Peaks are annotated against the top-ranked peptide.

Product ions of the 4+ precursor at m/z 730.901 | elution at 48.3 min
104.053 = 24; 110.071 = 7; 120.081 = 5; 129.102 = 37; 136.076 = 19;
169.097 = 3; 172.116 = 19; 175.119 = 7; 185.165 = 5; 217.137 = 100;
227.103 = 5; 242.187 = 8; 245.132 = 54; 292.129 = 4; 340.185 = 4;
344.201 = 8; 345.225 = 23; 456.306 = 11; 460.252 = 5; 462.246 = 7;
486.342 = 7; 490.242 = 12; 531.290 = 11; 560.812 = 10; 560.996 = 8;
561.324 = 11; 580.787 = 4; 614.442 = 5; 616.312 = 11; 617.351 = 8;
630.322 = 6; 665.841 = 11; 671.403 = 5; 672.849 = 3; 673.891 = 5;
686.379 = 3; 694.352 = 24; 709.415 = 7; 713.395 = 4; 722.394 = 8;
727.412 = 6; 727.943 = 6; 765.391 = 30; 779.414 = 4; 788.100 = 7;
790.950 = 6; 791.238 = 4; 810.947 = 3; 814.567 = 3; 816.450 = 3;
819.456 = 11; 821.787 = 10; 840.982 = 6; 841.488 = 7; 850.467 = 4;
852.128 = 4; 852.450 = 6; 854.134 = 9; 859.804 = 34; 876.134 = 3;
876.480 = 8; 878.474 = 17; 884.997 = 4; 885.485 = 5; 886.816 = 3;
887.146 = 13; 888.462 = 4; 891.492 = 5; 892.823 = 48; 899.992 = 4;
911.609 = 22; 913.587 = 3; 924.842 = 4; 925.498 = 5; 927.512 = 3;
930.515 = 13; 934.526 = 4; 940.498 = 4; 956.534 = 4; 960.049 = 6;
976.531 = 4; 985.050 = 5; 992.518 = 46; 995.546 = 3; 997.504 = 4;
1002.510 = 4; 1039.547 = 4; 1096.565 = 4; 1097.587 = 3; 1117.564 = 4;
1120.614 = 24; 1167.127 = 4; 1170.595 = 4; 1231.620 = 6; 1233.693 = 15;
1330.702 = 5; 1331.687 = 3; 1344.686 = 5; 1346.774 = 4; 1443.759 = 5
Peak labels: immonium M 104.053; immonium Y 136.076; AP internal 169.097; y1 175.119; a2 217.137; LK internal 242.187; b2 245.132; GYA internal 292.129; b3 344.201; y3 345.225; y4 460.252; y5 531.290; y10²⁺ 560.812; y11²⁺ 617.351; y12²⁺ 673.891; y6 694.352; y13²⁺ 709.415; y7 765.391; y22³⁺ 788.100; y14²⁺ 790.950; y15-NH3²⁺ 810.947; y15²⁺ 819.456; y23³⁺ 821.787; y24³⁺ 859.804; y8 878.474; y25³⁺ 892.823; y26³⁺ 930.515; y18²⁺ 960.049; y9 992.518; b9 1002.510; y10 1120.614; b11 1170.595; y11 1233.693; y12 1346.774
Proposed peptide: MLVNTTDRAPALGYAILKNLAYADGLR
ID confidence: firm
Mods: none
Calculated monoisotopic mass: 2919.5640 Da
Matched intensity: 59%
Bonds covered: 21 of 26
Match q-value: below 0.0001
Protein match: Uncharacterized protein (Amuc_1656, B2UM31)
Protein positions: 150-176
Order not shown by the fragments: T6-A9, P10-A11, G25-L26

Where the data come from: Organism: Akkermansia muciniphila ATCC BAA-835. Conditions of this sample: strain: MucT (ATCC BAA-835); material: cells; medium: basal medium; treatment: vehicle control; time: 12 h. Digest: trypsin. These are HCD spectra acquired on Orbitrap Exploris 480.